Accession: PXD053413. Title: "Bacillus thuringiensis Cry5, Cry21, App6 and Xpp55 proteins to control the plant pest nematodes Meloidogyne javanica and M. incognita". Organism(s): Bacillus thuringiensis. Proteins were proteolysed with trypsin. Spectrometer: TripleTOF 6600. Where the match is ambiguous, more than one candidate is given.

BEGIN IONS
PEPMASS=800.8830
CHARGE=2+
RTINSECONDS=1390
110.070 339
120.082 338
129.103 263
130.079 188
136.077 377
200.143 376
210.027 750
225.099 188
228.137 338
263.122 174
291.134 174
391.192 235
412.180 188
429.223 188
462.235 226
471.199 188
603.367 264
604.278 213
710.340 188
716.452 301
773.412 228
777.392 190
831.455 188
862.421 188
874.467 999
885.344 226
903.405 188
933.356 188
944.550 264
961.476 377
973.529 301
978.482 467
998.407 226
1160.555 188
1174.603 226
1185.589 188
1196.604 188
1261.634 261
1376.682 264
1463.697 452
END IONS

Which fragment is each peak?
y5 603.367 | y6 +I 716.452 | y8 +ID 944.550 | y10 +DD 1174.603 | y11 +S 1261.634 | y12 +D 1376.682 | y13 +S 1463.697 | b2 +HS 225.099 | b9 998.407 | imm. H 110.070 | imm. F 120.082

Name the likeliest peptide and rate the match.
{"HSDSDDIDIPAFLR": "99%"}

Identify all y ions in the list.
y5, y6, y8, y10, y11, y12 and y13.

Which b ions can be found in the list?
b2 and b9.